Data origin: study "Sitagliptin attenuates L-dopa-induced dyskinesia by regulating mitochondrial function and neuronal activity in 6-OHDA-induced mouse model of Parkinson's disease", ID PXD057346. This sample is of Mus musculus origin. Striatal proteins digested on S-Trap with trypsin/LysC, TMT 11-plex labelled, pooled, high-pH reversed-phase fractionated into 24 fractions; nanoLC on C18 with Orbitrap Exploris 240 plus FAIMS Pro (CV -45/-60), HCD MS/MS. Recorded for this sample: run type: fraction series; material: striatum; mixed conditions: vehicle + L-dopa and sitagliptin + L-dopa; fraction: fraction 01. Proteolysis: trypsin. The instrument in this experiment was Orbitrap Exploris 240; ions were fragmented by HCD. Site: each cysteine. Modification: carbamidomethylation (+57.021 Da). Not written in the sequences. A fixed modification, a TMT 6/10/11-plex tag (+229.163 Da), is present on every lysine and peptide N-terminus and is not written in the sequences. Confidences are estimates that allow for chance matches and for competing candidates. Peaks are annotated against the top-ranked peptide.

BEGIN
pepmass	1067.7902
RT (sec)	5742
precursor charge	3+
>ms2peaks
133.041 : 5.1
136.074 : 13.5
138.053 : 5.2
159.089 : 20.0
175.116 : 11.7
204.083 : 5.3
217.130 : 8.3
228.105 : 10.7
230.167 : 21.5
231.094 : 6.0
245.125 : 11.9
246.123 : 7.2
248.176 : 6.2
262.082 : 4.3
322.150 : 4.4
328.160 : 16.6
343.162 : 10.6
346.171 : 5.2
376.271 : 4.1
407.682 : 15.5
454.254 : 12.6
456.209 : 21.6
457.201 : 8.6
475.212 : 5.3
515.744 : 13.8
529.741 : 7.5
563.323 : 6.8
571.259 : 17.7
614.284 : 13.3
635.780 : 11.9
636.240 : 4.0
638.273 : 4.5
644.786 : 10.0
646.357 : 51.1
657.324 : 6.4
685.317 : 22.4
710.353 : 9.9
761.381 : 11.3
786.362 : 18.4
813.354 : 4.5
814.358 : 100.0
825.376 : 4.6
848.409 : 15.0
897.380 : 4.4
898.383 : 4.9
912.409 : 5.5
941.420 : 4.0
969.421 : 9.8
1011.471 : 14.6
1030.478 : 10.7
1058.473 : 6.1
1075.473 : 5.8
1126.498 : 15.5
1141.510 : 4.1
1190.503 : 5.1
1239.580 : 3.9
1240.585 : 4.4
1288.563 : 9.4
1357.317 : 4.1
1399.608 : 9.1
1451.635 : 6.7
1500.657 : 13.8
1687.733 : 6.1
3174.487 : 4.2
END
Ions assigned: 175.116 -> y_1, 563.323 -> y_4, 710.353 -> y_5, 825.376 -> y_6, 912.409 -> y_7, 1075.473 -> y_8, 1190.503 -> y_9, 454.254 -> b_2, 614.284 -> b_3, 685.317 -> b_4, 343.162 -> b_4++, 814.358 -> b_5, 407.682 -> b_5++, 456.209 -> b_6++, 1058.473 -> b_7, 529.741 -> b_7++, 1288.563 -> b_9, 644.786 -> b_9++, 1451.635 -> b_10, 646.357 -> y_5-CH4SO, 761.381 -> y_6-CH4SO, 848.409 -> y_7-CH4SO, 1011.471 -> y_8-CH4SO, 1126.498 -> y_9-CH4SO, 1239.580 -> y_10-CH4SO, 1399.608 -> y_11-CH4SO, 1500.657 -> y_12-CH4SO, 1141.510 -> b_8-H2O, 571.259 -> b_8-H2O++, 635.780 -> b_9-H2O++, 657.324 -> a_4, 786.362 -> a_5, 1030.478 -> a_7, 217.130 -> internal-PF-CO, 231.094 -> internal-TE, 245.125 -> internal-PF, 262.082 -> internal-TC, 328.160 -> internal-PFT-H2O, 346.171 -> internal-PFT, 475.212 -> internal-EPFT, 638.273 -> internal-PFTEY, 133.041 -> imm. C(cam), 136.074 -> imm. Y, 159.089 -> imm. W, 230.167 -> cleaved tag, 1240.585 -> y_10-CH4SO isotope
Possible peptides:
1. SHCAEPFTEYWTCLDYSN(deam)M(ox)QLFR: firm
Modifications: deamidation on N18 and oxidation on M19 | Elemental formula: C139[13C]4H202N33[15N]O44S3 | Theoretical neutral mass: 3200.3881 Da | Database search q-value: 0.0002 | Taxon: Mus musculus | Neutral mass: 3200.349 Da